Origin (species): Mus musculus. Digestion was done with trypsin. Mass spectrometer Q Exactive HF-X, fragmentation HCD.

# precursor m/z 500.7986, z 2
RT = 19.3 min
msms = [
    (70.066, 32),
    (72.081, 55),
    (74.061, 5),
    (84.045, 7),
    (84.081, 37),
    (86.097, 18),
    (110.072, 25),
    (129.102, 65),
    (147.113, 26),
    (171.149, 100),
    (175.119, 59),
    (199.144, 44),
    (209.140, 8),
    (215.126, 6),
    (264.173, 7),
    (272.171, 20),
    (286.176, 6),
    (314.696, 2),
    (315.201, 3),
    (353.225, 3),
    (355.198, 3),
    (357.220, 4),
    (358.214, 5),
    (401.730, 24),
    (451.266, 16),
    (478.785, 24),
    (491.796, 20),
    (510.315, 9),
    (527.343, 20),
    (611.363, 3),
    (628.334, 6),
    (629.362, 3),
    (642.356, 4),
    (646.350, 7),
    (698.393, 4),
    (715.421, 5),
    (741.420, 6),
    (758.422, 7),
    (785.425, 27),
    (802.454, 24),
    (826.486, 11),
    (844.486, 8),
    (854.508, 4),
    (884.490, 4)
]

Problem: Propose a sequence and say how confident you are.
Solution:
  VVSSTPVRR, probability 0.99

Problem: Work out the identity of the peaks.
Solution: 70.066 = imm P, 72.081 = imm V, 74.061 = imm T, 171.149 = a(2), 175.119 = y(1), 199.144 = b(2), 264.173 = y(4)^2, 286.176 = b(3), 314.696 = y(5)^2, 355.198 = b(4)-H2O, 358.214 = y(6)^2, 401.730 = y(7)^2, 451.266 = y(8)^2, 491.796 = p-H2O^2, 510.315 = y(4)-NH3, 527.343 = y(4), 611.363 = y(5)-NH3, 698.393 = y(6)-NH3, 715.421 = y(6), 785.425 = y(7)-NH3, 802.454 = y(7), 826.486 = b(8), 884.490 = y(8)-NH3

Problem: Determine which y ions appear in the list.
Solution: y1, y4, y5, y6, y7 and y8.

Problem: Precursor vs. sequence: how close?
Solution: By calculation the m/z is 500.7985, which means an error of +0.1 ppm.

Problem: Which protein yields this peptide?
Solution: G2 and S phase-expressed protein 1 (Gtse1, Q8R080), residues 483 to 491.

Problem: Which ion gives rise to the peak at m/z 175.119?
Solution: The signal at m/z 175.119 is annotated y(1): the last residue (R), charge 1+.